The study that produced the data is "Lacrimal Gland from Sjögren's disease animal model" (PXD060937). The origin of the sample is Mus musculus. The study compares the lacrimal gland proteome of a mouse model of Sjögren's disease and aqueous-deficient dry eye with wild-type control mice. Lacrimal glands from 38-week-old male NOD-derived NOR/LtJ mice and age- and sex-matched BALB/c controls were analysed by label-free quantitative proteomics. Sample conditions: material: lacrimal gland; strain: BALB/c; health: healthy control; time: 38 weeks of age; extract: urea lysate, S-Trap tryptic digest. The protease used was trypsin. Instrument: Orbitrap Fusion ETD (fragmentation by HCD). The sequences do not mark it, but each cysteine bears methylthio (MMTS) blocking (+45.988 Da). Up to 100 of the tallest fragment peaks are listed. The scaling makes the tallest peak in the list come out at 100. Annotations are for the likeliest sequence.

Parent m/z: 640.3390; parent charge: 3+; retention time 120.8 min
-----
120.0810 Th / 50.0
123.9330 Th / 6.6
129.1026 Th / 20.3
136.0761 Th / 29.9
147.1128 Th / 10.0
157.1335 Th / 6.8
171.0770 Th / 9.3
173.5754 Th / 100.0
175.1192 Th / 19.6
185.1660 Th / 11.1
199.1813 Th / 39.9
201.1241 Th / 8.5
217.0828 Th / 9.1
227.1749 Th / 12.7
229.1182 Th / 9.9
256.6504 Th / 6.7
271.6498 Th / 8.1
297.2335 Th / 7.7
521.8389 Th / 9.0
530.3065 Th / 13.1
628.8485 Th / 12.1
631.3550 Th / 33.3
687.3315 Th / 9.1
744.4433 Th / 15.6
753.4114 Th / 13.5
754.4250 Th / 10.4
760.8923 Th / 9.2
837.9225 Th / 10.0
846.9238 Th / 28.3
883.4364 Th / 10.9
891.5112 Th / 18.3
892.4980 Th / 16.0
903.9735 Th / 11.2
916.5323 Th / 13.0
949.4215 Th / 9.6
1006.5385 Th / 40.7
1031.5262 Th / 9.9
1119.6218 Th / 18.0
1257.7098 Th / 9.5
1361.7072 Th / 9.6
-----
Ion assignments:
mz,ion
175.12,y1
530.31,y5
631.36,y6
744.44,y7
891.51,y8
1006.54,y9
1119.62,y10
628.85,y11++
846.92,y15++
227.17,b2
837.92,y15-H2O++
199.18,a2
201.12,internal-IS
229.12,internal-LD
120.08,immonium F
Assignment: IISDFSHLDFITGLNAR - 0.99
Precursor mass error: +0.2 ppm
Share of listed intensity explained: 47%
Bond coverage: 9 of 16
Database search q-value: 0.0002
From protein: Lipase (Lipo1, F6WYC8)
Protein positions: 363-379
Residues the ladder does not order: S3-S6, G13-A16